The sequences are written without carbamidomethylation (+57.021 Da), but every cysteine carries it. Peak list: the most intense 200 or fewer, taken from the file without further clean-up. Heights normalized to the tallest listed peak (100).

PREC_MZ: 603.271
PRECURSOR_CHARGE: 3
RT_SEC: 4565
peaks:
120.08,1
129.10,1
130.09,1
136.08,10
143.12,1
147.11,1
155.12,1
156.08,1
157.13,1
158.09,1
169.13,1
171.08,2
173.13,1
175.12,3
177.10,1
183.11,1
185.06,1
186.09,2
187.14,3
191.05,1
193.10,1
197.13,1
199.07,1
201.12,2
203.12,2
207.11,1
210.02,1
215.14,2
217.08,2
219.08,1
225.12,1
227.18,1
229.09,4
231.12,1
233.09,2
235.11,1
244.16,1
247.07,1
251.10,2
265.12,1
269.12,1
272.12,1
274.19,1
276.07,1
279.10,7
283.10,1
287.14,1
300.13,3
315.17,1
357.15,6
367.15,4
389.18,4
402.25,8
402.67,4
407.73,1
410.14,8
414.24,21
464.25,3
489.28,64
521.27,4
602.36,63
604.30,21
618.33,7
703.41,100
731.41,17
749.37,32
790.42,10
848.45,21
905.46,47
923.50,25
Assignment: YDMVTDCGYTISQVR
Conf.: very strong
Modifications: only the fixed ones
Elemental formula: C76H118N20O27S2
Calculated mass: 1806.7917 Da
Intensity explained: 46%
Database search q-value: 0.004
Protein match: Olfactomedin-like protein 3 (OLFML3, Q9NRN5)
Residues: 129-143
Organism: Homo sapiens
Measured neutral mass: 1806.791 Da
Order not shown by the fragments: Y1-D2, V4-C7, G8-Y9, T10-I11
Annotation: {"136.08": "immonium Y", "158.09": "y1-17", "173.13": "int VT-28", "175.12": "y1", "183.11": "int VT-18", "187.14": "int TI-28", "197.13": "int TI-18", "199.07": "int TD-18", "201.12": "int VT", "203.12": "int MV-28", "215.14": "int TI", "217.08": "int TD", "219.08": "int DM-28", "231.12": "int MV", "247.07": "int DM", "251.10": "a2", "265.12": "int YT", "274.19": "y2", "276.07": "int DC", "279.10": "b2", "315.17": "int SQV", "402.25": "y3", "410.14": "b3", "489.28": "y4", "703.41": "y6", "923.50": "y8"}

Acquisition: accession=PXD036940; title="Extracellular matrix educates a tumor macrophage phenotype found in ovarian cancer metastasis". The material is from Homo sapiens. The sample: clinical group: ovarian cancer metastasis; extract: ECM enrichment, urea solubilization, trypsin digest. Cleavage enzyme: trypsin. Instrument of acquisition: Q Exactive.